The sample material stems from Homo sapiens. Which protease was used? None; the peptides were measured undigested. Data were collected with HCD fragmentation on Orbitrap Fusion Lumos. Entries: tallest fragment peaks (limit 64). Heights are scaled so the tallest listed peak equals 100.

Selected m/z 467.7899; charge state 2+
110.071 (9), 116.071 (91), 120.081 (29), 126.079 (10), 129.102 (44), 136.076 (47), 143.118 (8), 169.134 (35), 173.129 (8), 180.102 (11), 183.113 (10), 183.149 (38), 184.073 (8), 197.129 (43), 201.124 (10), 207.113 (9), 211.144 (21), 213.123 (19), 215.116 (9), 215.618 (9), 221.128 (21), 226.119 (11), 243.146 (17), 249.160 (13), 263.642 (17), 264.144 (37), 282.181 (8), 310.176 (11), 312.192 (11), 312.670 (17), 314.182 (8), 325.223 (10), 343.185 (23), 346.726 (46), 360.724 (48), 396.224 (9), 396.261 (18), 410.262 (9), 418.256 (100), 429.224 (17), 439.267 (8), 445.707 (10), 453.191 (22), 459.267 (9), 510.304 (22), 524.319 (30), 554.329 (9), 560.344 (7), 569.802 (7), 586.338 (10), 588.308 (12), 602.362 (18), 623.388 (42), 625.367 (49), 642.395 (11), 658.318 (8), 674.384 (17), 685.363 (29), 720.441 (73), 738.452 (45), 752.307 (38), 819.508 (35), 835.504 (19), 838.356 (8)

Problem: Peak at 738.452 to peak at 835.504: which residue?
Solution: A gap of 97.052 fits proline (P), residue mass 97.053.

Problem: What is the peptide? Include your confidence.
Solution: VPLANKPVP
ID confidence: firm

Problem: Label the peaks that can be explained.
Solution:
- 116.071: y1 +P
- 312.192: y3 +PV
- 554.329: y5 +NK
- 625.367: y6 +A
- 738.452: y7 +L
- 835.504: y8 +P
- 418.256: y8^2
- 197.129: b2 +VP
- 623.388: b6
- 720.441: b7 +P
- 360.724: b7^2
- 819.508: b8 +V
- 410.262: b8^2
- 169.134: a2
- 183.149: PL-CO internal
- 211.144: PL internal
- 243.146: NK internal
- 282.181: PLA internal
- 314.182: ANK internal
- 325.223: KPV internal
- 396.224: PLAN internal
- 439.267: NKPV internal
- 524.319: PLANK internal

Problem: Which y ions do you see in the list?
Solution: y1, y3, y5, y6, y7 and y8.